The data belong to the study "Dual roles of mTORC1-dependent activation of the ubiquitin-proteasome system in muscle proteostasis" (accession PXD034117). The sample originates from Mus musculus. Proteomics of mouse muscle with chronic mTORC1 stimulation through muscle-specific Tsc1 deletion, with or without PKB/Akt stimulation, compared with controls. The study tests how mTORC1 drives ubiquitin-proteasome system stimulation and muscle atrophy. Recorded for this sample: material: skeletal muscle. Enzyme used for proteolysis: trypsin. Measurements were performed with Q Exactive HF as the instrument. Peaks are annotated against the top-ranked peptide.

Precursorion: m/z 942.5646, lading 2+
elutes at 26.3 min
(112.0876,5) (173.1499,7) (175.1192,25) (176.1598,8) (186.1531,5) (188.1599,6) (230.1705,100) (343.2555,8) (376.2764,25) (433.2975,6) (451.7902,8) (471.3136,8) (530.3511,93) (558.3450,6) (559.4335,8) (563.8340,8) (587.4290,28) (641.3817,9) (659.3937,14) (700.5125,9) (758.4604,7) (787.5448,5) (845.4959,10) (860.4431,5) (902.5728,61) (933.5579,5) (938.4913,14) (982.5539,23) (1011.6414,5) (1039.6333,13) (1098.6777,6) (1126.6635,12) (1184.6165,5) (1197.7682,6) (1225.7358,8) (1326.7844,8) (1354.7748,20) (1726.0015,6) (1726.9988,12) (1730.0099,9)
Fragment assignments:
m/z 376.2764: y1 +K(tmt)
m/z 433.2975: y2 +G
m/z 530.3511: y3 +P
m/z 659.3937: y4 +E
m/z 758.4604: y5 +V
m/z 845.4959: y6 +S
m/z 982.5539: y7 +H
m/z 1184.6165: y9 +SD
m/z 587.4290: b1 +(tmt)-K(tmt)
m/z 700.5125: b2 +L
m/z 787.5448: b3 +S
m/z 902.5728: b4 +D
m/z 1039.6333: b5 +H
m/z 1126.6635: b6 +S
m/z 563.8340: b6^2
m/z 1225.7358: b7 +V
m/z 1354.7748: b8 +E
m/z 641.3817: y4-H2O
m/z 559.4335: a1
m/z 1011.6414: a5
m/z 1326.7844: a8
m/z 933.5579: prec-H2O^2
m/z 230.1705: cleaved tag
Putative IDs:
1. (tmt)-K(tmt)LSDHSVEPGK(tmt) (99%)
Modified residues: a TMT 6/10/11-plex tag on the N-terminus, a TMT 6/10/11-plex tag on K1 and a TMT 6/10/11-plex tag on K11
Molecular formula: C75[13C]12H145N18[15N]3O24
Calculated mass: 1883.1085 Da
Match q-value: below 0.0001
Taxon: Mus musculus
Measured neutral mass: 1883.115 Da
Order taken from the database: none